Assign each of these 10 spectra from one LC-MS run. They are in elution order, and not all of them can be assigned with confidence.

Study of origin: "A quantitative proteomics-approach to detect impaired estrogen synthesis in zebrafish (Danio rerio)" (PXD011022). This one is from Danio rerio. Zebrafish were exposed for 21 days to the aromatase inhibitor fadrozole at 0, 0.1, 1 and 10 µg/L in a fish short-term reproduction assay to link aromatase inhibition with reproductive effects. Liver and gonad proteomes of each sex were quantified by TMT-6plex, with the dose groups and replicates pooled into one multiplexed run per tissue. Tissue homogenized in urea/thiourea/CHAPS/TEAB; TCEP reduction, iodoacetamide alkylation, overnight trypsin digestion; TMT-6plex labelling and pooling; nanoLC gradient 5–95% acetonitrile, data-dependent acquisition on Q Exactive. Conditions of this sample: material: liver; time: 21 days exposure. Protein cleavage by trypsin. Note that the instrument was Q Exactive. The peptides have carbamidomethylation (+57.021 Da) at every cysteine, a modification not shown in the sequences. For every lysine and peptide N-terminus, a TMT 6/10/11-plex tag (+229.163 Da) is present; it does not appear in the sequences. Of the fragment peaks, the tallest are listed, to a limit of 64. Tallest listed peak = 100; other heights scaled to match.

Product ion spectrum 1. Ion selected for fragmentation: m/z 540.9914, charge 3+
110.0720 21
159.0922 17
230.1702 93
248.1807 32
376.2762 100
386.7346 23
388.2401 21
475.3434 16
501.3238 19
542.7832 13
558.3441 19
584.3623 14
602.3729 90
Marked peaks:
376.2762,y1
475.3434,y2
388.2401,b2
501.3238,b3
602.3729,b4
584.3623,b4-H2O
230.1702,cleaved tag
Top hit: GTITITAEEVK with an M+1 precursor [99%]
Molecular formula: C66[13C]8H128N14[15N]2O23
Theoretical neutral mass: 1618.9547 Da
Matched intensity: 74%
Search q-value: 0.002
Source protein: Copine-3 (cpne1, A0A8M2BH47)

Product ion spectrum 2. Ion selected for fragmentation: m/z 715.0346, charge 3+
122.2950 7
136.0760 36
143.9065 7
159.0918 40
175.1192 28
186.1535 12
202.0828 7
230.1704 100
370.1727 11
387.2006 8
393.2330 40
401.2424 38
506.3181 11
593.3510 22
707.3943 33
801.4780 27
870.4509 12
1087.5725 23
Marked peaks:
175.1192,y1
387.2006,y3
801.4780,y5
401.2424,y5++
1087.5725,y8
393.2330,b1
506.3181,b2
593.3510,b3
707.3943,b4
870.4509,b5
370.1727,y3-NH3
202.0828,internal SN
136.0760,imm. Y
159.0918,imm. W
230.1704,cleaved tag
Top hit: YLSNYWGNDGKPDR [99%]
Molecular formula: C91[13C]8H145N23[15N]2O28
Theoretical neutral mass: 2142.0900 Da
Matched intensity: 95%
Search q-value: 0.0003
Source protein: Alanine--glyoxylate aminotransferase (agxtb, Q6PHK4)

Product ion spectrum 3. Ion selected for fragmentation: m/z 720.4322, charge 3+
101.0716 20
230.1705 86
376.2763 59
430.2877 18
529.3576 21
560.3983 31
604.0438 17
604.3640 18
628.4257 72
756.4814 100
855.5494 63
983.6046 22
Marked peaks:
376.2763,y1
560.3983,y3
430.2877,b2
529.3576,b3
628.4257,b4
756.4814,b5
855.5494,b6
983.6046,b7
101.0716,imm. Q
230.1705,cleaved tag
Top hit: ISVVQVQVTENTAALK with an M+1 precursor [99%]
Molecular formula: C90[13C]8H170N22[15N]2O29
Theoretical neutral mass: 2157.2775 Da
Matched intensity: 93%
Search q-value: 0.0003
Source protein: Keratin 18a, tandem duplicate 2 (krt18a.2, F1R5D5)

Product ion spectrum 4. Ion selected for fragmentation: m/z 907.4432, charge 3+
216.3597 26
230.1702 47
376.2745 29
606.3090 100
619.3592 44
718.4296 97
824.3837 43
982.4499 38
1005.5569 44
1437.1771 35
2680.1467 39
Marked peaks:
376.2745,y1
619.3592,y3
718.4296,y4
1005.5569,y7
606.3090,b4
824.3837,b6
982.4499,b8
230.1702,cleaved tag
Top hit: GGFDMSSALAGGDNGFGMVVNEK with an M+2 precursor [70%]; or GGFDMSSALAGGDN(deam)GFGMVVNEK with an M+1 precursor [20%]
Source protein: Keratin 97 (krt97, Q6DHU3)

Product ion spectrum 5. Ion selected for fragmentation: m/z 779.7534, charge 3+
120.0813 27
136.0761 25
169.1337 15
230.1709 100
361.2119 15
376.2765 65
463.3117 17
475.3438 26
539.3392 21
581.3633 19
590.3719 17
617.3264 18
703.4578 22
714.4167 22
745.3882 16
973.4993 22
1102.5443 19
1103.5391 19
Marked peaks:
376.2765,y1
475.3438,y2
590.3719,y3
703.4578,y4
361.2119,b1
617.3264,b3
745.3882,b4
136.0761,imm. Y
230.1709,cleaved tag
Top hit: MQQQLNEYQELLDVK [99%]
Molecular formula: C97[13C]8H171N23[15N]2O32S
Theoretical neutral mass: 2336.2452 Da
Matched intensity: 63%
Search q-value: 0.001
Source protein: Lamin-B2 (lmnb2, B3DFN3)

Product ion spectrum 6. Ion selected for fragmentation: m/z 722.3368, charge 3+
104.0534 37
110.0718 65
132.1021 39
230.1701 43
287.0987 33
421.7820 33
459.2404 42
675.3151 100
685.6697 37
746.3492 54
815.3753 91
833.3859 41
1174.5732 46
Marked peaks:
132.1021,y1
459.2404,b2
675.3151,b4
746.3492,b5
833.3859,b6
1174.5732,b9
815.3753,b6-H2O
287.0987,internal NDG
104.0534,imm. M
230.1701,cleaved tag
Top hit: NDSEASLIDVMNDGVEDL [90%]
Molecular formula: C86[13C]4H146N21[15N]O37S
Theoretical neutral mass: 2164.0044 Da
Matched intensity: 80%
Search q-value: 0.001
Source protein: Glutathione S-transferase (gstp1.2, Q9DDU5)

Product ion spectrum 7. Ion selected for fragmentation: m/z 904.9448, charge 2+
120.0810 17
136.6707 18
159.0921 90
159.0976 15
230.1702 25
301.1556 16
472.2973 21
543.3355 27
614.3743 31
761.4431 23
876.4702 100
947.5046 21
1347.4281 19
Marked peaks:
472.2973,b2
543.3355,b3
614.3743,b4
761.4431,b5
876.4702,b6
947.5046,b7
120.0810,imm. F
159.0921,imm. W
230.1702,cleaved tag
Top hit: EIAAFDAVNDESWL [90%]
Molecular formula: C79[13C]4H122N17[15N]O27
Theoretical neutral mass: 1807.8831 Da
Matched intensity: 84%
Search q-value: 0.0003
Source protein: Malate dehydrogenase (mdh1aa, A0A8M1P861)

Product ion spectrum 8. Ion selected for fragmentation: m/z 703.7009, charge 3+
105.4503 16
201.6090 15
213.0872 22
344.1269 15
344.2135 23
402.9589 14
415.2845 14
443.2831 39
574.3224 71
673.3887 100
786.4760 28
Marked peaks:
344.2135,b1
443.2831,b2
574.3224,b3
673.3887,b4
786.4760,b5
415.2845,a2
213.0872,internal PD
344.1269,internal PDM
Top hit: NVMVIPDMYLNAGGVTVS [90%]
Molecular formula: C90[13C]4H154N21[15N]O28S2
Theoretical neutral mass: 2108.0849 Da
Matched intensity: 88%
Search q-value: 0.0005
Source protein: glutamate dehydrogenase [NAD(P)(+)] (glud1b, Q6P3L9)

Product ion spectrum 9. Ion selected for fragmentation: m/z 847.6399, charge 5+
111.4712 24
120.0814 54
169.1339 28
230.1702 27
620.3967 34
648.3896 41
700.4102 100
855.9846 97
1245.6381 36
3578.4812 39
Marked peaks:
648.3896,y4
620.3967,b8++
700.4102,b9++
855.9846,b12++
120.0814,imm. F
230.1702,cleaved tag
Top hit: QKPVLASGCPVDMFGEQFETETLLFGSGTSANK with an M+1 precursor [60%]

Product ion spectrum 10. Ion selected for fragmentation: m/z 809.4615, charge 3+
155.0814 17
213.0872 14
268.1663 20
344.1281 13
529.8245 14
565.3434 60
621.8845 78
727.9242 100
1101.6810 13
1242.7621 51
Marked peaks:
529.8245,b5++
565.3434,b6++
1242.7621,b7
621.8845,b7++
727.9242,b9++
155.0814,internal PG
213.0872,internal PD
268.1663,internal PGL
344.1281,internal PDM
Top hit: KVEGWALPDMPGLITDIL [60%]